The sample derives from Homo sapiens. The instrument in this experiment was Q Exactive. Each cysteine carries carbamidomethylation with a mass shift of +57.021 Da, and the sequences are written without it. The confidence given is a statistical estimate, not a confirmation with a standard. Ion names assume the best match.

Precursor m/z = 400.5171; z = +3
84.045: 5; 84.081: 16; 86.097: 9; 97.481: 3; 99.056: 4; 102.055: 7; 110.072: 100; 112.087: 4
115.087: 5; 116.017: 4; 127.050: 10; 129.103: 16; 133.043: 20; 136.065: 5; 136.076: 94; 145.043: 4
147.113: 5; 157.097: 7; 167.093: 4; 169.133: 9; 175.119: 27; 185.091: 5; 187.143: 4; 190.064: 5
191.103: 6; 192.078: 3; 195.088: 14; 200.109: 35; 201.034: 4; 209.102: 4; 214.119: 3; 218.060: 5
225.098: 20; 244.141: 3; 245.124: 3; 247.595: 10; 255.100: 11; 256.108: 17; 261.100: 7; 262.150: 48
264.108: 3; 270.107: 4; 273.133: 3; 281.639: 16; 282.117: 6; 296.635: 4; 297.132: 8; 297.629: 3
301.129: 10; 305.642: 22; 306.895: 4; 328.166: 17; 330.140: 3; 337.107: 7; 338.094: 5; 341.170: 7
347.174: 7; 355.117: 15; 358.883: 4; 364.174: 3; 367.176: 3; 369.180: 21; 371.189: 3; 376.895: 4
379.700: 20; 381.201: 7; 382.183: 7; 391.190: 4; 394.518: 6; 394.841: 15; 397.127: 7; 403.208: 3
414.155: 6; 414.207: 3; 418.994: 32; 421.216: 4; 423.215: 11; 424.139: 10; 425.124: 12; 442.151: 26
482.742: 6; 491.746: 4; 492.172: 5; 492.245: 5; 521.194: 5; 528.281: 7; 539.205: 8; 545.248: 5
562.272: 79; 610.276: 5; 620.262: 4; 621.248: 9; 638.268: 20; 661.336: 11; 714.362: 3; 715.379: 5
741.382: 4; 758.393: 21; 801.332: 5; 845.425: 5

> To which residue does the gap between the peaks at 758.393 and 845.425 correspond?
Here the gap is 87.032, a match for serine (S) with its residue mass of 87.032.

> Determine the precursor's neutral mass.
Neutral mass = 3 × (m/z − 1.00728) = 1198.529 Da.

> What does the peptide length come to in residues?
The peptide has 10 residues.

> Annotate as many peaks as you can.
[(175.119, "y1"), (262.150, "y2"), (200.109, "y3 2+"), (562.272, "y4"), (281.639, "y4 2+"), (661.336, "y5"), (758.393, "y6"), (379.700, "y6 2+"), (845.425, "y7"), (423.215, "y7 2+"), (491.746, "y8 2+"), (328.166, "y8 3+"), (347.174, "y9 3+"), (218.060, "b2"), (355.117, "b3"), (442.151, "b4"), (539.205, "b5"), (270.107, "b5 2+"), (638.268, "b6"), (801.332, "b7"), (244.141, "y2-H2O"), (245.124, "y2-NH3"), (381.201, "y3-H2O"), (382.183, "y3-NH3"), (191.103, "y3-H2O 2+"), (545.248, "y4-NH3"), (371.189, "y6-NH3 2+"), (414.207, "y7-H2O 2+"), (482.742, "y8-H2O 2+"), (337.107, "b3-H2O"), (424.139, "b4-H2O"), (521.194, "b5-H2O"), (261.100, "b5-H2O 2+"), (620.262, "b6-H2O"), (133.043, "a1"), (190.064, "a2"), (414.155, "a4"), (610.276, "a6"), (394.518, "precursor-H2O 3+"), (394.841, "precursor-NH3 3+"), (157.097, "int(SP-CO)"), (167.093, "int(GH-CO)"), (185.091, "int(SP)"), (195.088, "int(GH)"), (225.098, "int(HS)"), (264.108, "int(GHS-H2O)"), (273.133, "int(YH-CO)"), (282.117, "int(GHS)"), (301.129, "int(YH)"), (421.216, "int(HSPV)"), (110.072, "imm. H"), (112.087, "imm. R-NH3"), (136.076, "imm. Y"), (492.245, "y8 2+ 13C")]

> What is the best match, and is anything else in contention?
CGHSPVYHSR, almost certain